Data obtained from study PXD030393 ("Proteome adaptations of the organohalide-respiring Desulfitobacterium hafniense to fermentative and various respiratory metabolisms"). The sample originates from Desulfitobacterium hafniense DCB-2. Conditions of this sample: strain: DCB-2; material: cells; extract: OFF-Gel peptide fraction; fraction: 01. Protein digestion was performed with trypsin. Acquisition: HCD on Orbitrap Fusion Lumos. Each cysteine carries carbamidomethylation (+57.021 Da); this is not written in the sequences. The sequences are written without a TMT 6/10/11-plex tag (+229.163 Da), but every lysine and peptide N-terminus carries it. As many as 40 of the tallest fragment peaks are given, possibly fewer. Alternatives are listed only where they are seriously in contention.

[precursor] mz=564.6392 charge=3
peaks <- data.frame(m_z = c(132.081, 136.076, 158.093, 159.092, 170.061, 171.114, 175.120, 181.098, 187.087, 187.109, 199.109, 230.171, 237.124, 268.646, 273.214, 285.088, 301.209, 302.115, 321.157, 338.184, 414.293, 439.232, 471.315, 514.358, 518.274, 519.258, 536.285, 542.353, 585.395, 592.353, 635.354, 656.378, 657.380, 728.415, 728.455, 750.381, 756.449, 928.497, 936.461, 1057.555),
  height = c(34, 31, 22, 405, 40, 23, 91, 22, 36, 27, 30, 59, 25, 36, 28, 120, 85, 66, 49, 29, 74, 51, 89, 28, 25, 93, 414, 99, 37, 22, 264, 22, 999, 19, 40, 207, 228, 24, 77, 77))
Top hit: ALGADVWDVPTYR
Match probability: 99%
Modified residues: only the fixed ones
Formula: C75[13C]4H119N18[15N]O22
Mass error: +4.5 ppm
Matched intensity: 90%
Bond coverage: 12 of 12
Organism: Desulfitobacterium hafniense
Measured neutral mass: 1690.896 Da
Order taken from the database: none
Explained peaks:
y1 +R 175.120
y2 +Y 338.184
y3 +T 439.232
y4 +P 536.285
y4^2 268.646
y5 +V 635.354
y6 +D 750.381
y7 +W 936.461
y8^2 +V 518.274
b1 +A 301.209
b2 +L 414.293
b3 +G 471.315
b4 +A 542.353
b5 +D 657.380
b6 +V 756.449
b8 +WD 1057.555
y1-17 158.093
y2-17 321.157
y4-17 519.258
a1 273.214
a4 514.358
a6 728.455
int(LG) 171.114
int(PT-18) 181.098
int(PT) 199.109
int(WD) 302.115
imm. Y 136.076
imm. W 159.092
tag ion 230.171